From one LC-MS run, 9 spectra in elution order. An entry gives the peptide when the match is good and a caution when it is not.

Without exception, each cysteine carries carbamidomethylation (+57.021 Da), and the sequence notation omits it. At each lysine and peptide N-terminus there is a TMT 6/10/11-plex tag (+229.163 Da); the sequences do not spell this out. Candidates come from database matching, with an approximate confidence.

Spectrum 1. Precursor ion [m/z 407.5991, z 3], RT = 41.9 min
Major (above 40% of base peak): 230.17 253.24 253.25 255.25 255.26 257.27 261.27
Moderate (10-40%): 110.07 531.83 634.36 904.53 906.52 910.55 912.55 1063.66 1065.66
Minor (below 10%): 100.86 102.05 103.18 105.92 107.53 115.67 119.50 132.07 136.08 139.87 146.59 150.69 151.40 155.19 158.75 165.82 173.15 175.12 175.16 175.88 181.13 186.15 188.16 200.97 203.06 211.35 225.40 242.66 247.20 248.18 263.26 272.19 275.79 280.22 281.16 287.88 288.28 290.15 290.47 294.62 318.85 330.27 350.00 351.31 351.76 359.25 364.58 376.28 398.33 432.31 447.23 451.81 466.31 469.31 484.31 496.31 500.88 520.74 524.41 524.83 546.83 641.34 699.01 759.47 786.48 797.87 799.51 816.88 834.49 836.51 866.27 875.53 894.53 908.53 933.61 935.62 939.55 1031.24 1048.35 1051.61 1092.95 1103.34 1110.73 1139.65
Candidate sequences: no confident match

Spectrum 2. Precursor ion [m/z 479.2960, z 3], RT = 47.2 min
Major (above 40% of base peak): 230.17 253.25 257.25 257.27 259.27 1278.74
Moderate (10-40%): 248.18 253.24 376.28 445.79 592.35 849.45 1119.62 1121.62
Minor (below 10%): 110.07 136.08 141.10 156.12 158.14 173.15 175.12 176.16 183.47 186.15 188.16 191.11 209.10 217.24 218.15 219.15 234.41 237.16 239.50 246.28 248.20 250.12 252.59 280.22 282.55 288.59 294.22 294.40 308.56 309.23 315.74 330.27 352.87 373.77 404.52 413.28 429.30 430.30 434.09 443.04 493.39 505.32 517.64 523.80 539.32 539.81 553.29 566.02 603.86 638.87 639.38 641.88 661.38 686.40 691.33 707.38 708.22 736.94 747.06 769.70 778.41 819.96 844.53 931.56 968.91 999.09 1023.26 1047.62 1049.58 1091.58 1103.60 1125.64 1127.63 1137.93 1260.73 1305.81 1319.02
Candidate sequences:
  KAADSEK (confidence 90%)
Modified residues: only the fixed ones; Backbone bonds with an ion: 6 of 6; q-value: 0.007; Protein: Serine-threonine/tyrosine-protein kinase catalytic domain-containing protein (MGAL_10B041176, A0A8B6ERX5); Stretches of unproven order: none
Fragment annotation: 230.17: tag ion, 294.22: b(1)^2, 376.28: y(1), 505.32: y(2), 592.35: y(3), 707.38: y(4), 778.41: y(5), 844.53: b(4), 849.45: y(6), 931.56: b(5)

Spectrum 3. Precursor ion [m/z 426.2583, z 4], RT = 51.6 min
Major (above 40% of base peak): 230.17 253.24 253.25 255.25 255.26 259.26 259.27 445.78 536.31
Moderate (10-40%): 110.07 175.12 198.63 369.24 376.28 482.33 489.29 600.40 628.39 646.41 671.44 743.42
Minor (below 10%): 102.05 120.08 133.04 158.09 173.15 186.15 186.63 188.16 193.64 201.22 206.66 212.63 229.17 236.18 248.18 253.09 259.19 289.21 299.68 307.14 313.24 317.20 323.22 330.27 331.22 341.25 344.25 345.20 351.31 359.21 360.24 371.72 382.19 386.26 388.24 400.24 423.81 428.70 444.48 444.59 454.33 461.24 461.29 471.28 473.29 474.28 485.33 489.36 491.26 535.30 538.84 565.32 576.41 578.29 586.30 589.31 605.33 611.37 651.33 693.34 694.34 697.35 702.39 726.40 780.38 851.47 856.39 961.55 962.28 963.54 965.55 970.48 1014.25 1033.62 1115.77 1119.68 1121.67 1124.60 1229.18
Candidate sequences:
  SATHDDIKK (confidence 70%)
  another sequence or form (confidence 30%)
Fragment annotation: 110.07: imm. H, 230.17: tag ion, 289.21: a(1), 317.20: b(1), 360.24: a(2), 376.28: y(1), 388.24: b(2), 423.81: y(3)^2, 428.70: b(6)^2, 461.29: a(3), 471.28: b(3)-H2O, 489.29: b(3), 538.84: y(5)^2, 856.39: b(6)

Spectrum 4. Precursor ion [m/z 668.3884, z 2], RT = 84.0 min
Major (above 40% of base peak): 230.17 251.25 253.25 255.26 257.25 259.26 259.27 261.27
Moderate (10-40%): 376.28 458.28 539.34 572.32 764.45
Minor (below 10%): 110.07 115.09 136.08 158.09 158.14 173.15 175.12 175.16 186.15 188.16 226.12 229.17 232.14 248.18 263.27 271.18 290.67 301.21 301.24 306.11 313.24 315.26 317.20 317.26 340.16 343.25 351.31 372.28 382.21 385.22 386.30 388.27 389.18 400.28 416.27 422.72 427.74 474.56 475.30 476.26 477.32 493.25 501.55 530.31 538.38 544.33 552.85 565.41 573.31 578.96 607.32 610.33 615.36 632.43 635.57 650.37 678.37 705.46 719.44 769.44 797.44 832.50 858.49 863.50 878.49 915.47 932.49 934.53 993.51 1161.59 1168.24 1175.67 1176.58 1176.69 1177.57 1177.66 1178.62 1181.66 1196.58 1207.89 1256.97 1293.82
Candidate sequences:
  LDNPQYK (confidence 30%)
  another sequence or form (confidence 70%)
Fragment annotation: 136.08: imm. Y, 230.17: tag ion, 315.26: a(1), 343.25: b(1), 376.28: y(1), 458.28: b(2), 539.34: y(2), 544.33: a(3), 572.32: b(3), 650.37: y(3)-NH3, 764.45: y(4), 769.44: a(5), 797.44: b(5), 878.49: y(5)

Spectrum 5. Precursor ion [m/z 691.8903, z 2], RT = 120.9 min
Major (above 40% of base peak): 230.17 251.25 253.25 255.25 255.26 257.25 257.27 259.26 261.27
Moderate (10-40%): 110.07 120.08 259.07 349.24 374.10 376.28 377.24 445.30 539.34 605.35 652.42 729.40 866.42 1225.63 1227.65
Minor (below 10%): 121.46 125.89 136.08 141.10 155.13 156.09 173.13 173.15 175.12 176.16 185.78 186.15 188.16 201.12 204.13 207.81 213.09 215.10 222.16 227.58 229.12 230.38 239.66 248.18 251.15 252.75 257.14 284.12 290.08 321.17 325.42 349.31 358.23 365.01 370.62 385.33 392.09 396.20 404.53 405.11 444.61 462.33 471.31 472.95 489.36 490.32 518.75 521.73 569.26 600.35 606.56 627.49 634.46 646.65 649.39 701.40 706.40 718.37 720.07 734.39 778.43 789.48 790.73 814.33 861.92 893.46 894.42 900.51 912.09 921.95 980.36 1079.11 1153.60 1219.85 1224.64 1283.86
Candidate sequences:
  FLDECIK (confidence 85%)
  another sequence or form (confidence 15%)
Modified residues: only the fixed ones; Backbone bonds with an ion: 6 of 6; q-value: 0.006; Stretches of unproven order: none
Fragment annotation: 120.08: imm. F, 230.17: tag ion, 349.24: a(1), 376.28: y(1), 377.24: b(1), 462.33: a(2), 489.36: y(2), 490.32: b(2), 605.35: b(3), 649.39: y(3), 706.40: a(4), 734.39: b(4), 778.43: y(4), 866.42: a(5), 893.46: y(5), 894.42: b(5)

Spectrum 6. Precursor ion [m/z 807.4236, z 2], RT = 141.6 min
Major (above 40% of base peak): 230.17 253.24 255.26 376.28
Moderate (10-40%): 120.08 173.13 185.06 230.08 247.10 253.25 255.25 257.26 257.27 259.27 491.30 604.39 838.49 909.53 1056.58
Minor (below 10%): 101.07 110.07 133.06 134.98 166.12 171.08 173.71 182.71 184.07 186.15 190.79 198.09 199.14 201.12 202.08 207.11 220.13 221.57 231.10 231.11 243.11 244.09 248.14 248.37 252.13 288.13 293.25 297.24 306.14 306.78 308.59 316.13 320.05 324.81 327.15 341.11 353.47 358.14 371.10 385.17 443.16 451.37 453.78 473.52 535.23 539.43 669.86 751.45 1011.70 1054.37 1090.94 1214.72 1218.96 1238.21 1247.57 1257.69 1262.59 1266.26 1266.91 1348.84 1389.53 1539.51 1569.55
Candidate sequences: not identified

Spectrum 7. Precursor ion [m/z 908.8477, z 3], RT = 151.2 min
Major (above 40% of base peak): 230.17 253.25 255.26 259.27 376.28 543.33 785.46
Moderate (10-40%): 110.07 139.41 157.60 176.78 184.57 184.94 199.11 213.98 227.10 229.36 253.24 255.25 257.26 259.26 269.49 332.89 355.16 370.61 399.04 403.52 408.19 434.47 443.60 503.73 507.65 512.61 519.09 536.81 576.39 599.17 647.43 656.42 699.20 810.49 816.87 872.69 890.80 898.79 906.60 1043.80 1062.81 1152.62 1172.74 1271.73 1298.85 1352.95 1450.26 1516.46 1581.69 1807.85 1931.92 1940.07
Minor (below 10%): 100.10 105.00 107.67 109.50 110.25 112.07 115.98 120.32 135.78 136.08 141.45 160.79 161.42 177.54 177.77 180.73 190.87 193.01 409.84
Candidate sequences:
  AIEIEPEQSVLPEHLYALSK (confidence 85%)
  another sequence or form (confidence 15%)
Modified residues: only the fixed ones; Backbone bonds with an ion: 7 of 19; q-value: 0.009; Protein: Importin-5 (MGAL_10B014888, A0A8B6EVK6); Stretches of unproven order: A1-E3, P6-L15, L18-S19
Fragment annotation: 110.07: imm. H, 136.08: imm. Y, 230.17: tag ion, 355.16: int. PEQ, 376.28: y(1), 543.33: b(3), 576.39: y(3), 647.43: y(4), 656.42: b(4), 785.46: b(5), 810.49: y(5), 1940.07: y(15)

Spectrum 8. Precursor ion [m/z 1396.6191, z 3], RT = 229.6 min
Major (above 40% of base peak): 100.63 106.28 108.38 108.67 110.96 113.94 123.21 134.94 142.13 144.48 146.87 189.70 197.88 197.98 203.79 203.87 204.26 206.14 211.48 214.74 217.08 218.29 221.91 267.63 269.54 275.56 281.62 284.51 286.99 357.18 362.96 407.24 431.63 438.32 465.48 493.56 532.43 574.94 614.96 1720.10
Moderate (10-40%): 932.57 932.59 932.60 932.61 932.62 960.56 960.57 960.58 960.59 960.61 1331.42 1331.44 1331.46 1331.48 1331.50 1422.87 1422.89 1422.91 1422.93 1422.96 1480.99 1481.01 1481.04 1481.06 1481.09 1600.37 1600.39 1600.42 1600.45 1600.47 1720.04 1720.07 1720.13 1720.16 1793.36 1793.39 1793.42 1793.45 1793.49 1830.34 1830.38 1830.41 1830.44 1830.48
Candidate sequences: no reliable match

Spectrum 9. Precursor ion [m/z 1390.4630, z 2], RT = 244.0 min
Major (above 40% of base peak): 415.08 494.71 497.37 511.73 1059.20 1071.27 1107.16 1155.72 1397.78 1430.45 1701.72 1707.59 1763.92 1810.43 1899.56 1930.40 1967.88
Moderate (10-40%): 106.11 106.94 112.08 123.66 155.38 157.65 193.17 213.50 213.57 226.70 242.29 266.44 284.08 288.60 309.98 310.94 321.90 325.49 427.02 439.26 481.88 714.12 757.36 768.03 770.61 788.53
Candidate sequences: unknown

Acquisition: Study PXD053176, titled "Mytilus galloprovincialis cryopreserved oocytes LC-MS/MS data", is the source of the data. Origin (species): Mytilus galloprovincialis. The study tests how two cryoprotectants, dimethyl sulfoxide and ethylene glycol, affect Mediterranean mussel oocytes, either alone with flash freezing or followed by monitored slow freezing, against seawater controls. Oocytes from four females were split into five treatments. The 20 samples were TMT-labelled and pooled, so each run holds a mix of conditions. Conditions of this sample: material: oocytes; multiplexed conditions: seawater control, DMSO 1.5 M, ethylene glycol 1.5 M, each cryoprotectant with flash freezing or monitored slow freezing; fraction: 4. Peptides were produced with trypsin as the protease. Recorded on LTQ Orbitrap Elite.